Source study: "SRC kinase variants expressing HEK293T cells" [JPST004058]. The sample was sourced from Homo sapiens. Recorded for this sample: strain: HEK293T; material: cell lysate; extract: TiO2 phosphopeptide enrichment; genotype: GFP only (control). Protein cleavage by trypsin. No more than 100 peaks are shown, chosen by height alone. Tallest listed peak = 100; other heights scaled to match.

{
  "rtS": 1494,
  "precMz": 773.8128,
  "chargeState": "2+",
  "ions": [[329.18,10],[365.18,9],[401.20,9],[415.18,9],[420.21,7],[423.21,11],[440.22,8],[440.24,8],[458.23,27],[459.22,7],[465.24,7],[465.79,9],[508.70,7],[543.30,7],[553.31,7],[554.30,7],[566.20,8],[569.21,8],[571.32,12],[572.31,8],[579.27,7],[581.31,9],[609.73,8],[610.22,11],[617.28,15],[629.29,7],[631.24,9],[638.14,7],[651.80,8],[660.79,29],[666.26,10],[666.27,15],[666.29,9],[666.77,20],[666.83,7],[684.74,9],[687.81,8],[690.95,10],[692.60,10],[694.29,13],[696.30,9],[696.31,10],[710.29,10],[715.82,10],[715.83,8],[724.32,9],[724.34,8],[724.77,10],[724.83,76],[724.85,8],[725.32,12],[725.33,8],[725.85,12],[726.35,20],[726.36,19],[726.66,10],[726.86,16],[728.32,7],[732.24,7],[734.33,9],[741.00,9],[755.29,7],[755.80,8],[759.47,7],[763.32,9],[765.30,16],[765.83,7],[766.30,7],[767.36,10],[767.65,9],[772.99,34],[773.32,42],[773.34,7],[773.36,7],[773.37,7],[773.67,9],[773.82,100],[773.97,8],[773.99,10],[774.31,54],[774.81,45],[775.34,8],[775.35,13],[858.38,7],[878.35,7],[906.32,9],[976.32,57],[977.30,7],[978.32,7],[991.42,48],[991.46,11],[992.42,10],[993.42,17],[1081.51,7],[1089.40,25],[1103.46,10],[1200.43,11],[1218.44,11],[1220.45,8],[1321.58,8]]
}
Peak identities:
| m/z | ion |
|---|---|
| 579.27 | y5 |
| 694.29 | y6 |
| 976.32 | y8 |
| 1089.40 | y9 |
| 1218.44 | y10 |
| 609.73 | y10²⁺ |
| 666.26 | y11²⁺ |
| 329.18 | b4 |
| 458.23 | b5 |
| 571.32 | b6 |
| 878.35 | y8-H3PO4 |
| 991.42 | y9-H3PO4 |
| 1200.43 | y10-H2O |
| 617.28 | y11-H3PO4²⁺ |
| 660.79 | y12-H3PO4²⁺ |
| 696.31 | y13-H3PO4²⁺ |
| 440.22 | b5-H2O |
| 724.83 | p-H3PO4²⁺ |
| 765.30 | p-NH3²⁺ |
| 773.82 | p²⁺ |
| 725.32 | p-H3PO4²⁺ isotope |
| 725.33 | p-H3PO4²⁺ isotope |
| 774.31 | p²⁺ isotope |
| 774.81 | p²⁺ 2nd isotope |
| 992.42 | y9-H3PO4 isotope |
Proposed sequence: GASLELS(+79.97)DDDTESK [high]
Modifications: phosphorylation on S7; Elemental formula: C58H96N15O32P; Calculated monoisotopic mass: 1545.6083 Da; Mass error: +1.7 ppm; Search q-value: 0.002; Protein: Myosin-10 (MYH10, P35580); Residues: 1950-1963